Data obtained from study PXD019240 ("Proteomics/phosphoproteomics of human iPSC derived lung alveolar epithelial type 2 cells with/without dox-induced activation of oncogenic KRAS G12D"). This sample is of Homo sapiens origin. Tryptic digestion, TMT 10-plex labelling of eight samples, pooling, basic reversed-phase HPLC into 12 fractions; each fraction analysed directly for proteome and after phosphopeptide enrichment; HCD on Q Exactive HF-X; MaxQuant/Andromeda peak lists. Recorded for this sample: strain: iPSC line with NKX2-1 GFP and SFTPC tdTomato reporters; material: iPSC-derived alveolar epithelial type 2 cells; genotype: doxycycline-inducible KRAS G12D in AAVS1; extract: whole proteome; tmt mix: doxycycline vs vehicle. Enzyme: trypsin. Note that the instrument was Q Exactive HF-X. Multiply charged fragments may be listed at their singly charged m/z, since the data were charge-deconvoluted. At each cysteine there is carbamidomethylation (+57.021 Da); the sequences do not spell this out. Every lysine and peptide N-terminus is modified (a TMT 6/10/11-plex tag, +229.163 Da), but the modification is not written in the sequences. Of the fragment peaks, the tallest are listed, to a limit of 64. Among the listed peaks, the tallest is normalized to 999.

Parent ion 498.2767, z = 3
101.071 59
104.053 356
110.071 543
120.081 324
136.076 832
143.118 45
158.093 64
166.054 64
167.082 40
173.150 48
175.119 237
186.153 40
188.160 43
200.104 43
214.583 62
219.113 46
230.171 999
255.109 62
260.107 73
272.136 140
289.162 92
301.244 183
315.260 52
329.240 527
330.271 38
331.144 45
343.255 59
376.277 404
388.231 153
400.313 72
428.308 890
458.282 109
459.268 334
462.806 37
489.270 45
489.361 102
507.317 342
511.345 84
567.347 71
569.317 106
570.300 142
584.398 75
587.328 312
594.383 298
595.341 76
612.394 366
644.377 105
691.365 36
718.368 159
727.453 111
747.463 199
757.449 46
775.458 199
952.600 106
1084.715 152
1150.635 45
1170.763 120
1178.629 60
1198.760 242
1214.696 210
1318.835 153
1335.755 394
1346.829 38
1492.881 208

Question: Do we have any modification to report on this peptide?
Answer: Modifications to report: none.

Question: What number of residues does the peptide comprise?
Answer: Peptide length = 11 residues.

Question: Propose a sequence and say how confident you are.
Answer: VVPSYMQAVNR 0.99

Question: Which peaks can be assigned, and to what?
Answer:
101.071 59 imm Q
104.053 356 imm M
110.071 543 none
120.081 324 none
136.076 832 imm Y
143.118 45 none
158.093 64 y1-NH3
166.054 64 none
167.082 40 none
173.150 48 none
175.119 237 y1
186.153 40 none
188.160 43 none
200.104 43 QA internal
214.583 62 none
219.113 46 none
230.171 999 intact tag
255.109 62 none
260.107 73 MQ internal
272.136 140 y2-NH3
289.162 92 y2
301.244 183 a1
315.260 52 none
329.240 527 b1
330.271 38 none
331.144 45 MQA internal
343.255 59 none
376.277 404 none
388.231 153 y3
400.313 72 a2
428.308 890 b2
458.282 109 none
459.268 334 y4
462.806 37 none
489.270 45 none
489.361 102 none
507.317 342 none
511.345 84 none
567.347 71 none
569.317 106 none
570.300 142 y5-NH3
584.398 75 a4
587.328 312 y5
594.383 298 b4-H2O
595.341 76 none
612.394 366 b4
644.377 105 none
691.365 36 none
718.368 159 y6
727.453 111 none
747.463 199 a5
757.449 46 b5-H2O
775.458 199 b5
952.600 106 none
1084.715 152 none
1150.635 45 none
1170.763 120 none
1178.629 60 none
1198.760 242 none
1214.696 210 none
1318.835 153 none
1335.755 394 none
1346.829 38 none
1492.881 208 none

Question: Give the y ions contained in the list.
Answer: y1, y2, y3, y4, y5 and y6.